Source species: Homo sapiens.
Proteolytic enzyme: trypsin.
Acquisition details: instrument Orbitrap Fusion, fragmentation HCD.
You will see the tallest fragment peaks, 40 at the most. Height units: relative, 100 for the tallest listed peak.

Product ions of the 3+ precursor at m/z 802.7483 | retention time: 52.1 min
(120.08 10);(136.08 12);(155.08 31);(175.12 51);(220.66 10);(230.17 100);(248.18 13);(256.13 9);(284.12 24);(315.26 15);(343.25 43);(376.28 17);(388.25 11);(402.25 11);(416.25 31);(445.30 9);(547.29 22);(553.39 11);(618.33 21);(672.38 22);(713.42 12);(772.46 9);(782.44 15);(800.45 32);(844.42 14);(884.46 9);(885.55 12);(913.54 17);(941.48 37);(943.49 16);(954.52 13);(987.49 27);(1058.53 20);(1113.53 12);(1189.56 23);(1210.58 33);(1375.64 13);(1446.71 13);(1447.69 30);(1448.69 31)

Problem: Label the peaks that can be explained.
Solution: 175.12 y1 +R | 672.38 y5 | 884.46 y7 +PD | 941.48 y8 +G | 1113.53 y10 +GN(+0.98) | 1210.58 y11 +P | 343.25 b1 +(+229.16)-L | 553.39 b3 +PL | 713.42 b4 +C(+57.02) | 800.45 b5 +S | 913.54 b6 +L | 782.44 b5-H2O | 315.26 a1 | 772.46 a5 | 284.12 internal-PGE | 230.17 intact tag

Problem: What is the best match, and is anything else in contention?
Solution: (+229.16)-LPLC(+57.02)SLPGEPGN(+0.98)GPDQQLQR
How sure: very high, 98%

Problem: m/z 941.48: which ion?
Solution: For m/z 941.48, the assignment is y8: the last 8 residues (GPDQQLQR), charge 1+.

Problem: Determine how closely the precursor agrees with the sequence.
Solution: The m/z calculates to 802.7477, so the error is +0.8 ppm.